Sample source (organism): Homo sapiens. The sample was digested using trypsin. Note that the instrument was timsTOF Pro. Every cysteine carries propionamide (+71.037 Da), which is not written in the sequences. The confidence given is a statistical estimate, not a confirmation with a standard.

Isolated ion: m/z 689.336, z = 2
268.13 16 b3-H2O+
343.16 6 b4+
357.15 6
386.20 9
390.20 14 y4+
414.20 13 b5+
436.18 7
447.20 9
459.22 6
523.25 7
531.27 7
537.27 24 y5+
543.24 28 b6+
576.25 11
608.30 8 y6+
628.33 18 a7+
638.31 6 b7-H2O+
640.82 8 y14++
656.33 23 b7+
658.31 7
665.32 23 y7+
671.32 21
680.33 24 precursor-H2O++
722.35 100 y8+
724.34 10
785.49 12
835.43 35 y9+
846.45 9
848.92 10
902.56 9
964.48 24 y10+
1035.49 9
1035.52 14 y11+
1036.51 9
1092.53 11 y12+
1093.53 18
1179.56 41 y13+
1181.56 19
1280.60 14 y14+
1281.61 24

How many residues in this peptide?
15 residues in total.

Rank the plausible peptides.
PTSGAEIGGAFGGEK
Posterior probability: 0.99

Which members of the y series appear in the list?
y4, y5, y6, y7, y8, y9, y10, y11, y12, y13 and y14.